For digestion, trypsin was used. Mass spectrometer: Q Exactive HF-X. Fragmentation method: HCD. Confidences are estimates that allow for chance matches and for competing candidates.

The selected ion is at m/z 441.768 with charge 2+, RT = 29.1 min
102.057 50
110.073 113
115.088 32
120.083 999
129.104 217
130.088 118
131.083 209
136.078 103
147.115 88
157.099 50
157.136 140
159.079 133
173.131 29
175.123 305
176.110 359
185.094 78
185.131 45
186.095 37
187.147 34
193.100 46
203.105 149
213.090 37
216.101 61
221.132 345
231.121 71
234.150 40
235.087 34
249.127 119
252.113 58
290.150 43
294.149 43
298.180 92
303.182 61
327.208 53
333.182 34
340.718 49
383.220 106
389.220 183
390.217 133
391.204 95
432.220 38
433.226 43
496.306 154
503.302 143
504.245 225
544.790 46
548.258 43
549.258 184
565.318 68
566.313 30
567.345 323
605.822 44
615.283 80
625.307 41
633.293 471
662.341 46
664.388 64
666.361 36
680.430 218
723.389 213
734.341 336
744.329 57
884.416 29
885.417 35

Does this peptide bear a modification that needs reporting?
No, there is none to report.

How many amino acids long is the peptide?
It has 8 residues.

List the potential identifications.
TTIAIAHR, almost certain

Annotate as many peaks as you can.
m/z 110.073: immonium H
m/z 175.123: y1
m/z 185.094: b2-H2O
m/z 203.105: b2
m/z 298.180: b3-H2O
m/z 340.718: y6++
m/z 383.220: y3
m/z 496.306: y4
m/z 567.345: y5
m/z 680.430: y6

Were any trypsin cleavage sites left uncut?
Missed sites: 0.

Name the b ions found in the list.
b2.